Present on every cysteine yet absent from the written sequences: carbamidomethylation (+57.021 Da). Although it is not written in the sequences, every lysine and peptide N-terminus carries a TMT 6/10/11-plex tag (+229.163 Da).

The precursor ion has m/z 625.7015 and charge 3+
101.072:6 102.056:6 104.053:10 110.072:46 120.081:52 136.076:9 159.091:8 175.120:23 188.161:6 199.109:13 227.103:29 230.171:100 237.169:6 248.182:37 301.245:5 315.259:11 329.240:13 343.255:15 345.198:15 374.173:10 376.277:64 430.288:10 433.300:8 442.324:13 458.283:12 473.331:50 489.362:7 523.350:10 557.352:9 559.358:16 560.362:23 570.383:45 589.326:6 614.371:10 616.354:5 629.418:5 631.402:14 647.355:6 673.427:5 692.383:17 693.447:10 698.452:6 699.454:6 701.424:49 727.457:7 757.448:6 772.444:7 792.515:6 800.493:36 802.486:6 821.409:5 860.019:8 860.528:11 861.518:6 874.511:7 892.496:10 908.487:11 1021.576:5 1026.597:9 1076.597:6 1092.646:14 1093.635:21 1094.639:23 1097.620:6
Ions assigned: 230.171: cleaved tag; 376.277: y1; 120.081: imm(F); 473.331: y2; 701.424: b4; 570.383: b3; 800.493: b5; 560.362: y3; 631.402: y4; 442.324: b2; 329.240: b1; 374.173: internal PEF; 104.053: imm(M); 614.371: y4-NH3; 1026.597: b7; 101.072: imm(Q); 102.056: imm(E); 237.169: y2++; 301.245: a1; 673.427: a4
Putative peptide: VIQMVPEFAASPK
Chance of being right: 99%
Elemental formula: C81[13C]8H145N17[15N]2O22S | Error: +4.5 ppm | Share of listed intensity explained: 51%

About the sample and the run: Material from Homo sapiens was analysed. Synovial tissue lysed in SDT buffer (SDS, Tris, DTT), trypsin digestion, TMT labelling, high pH reversed-phase fractionation into fractions, LC-MS/MS on Q Exactive. Conditions of this sample: run type: fraction series; material: synovial tissue; mixed groups: rheumatoid arthritis pools and osteoarthritis pools; extract: high pH reversed-phase peptide fraction. Peptides were produced with trypsin as the protease. Spectra from Q Exactive, fragmentation method HCD.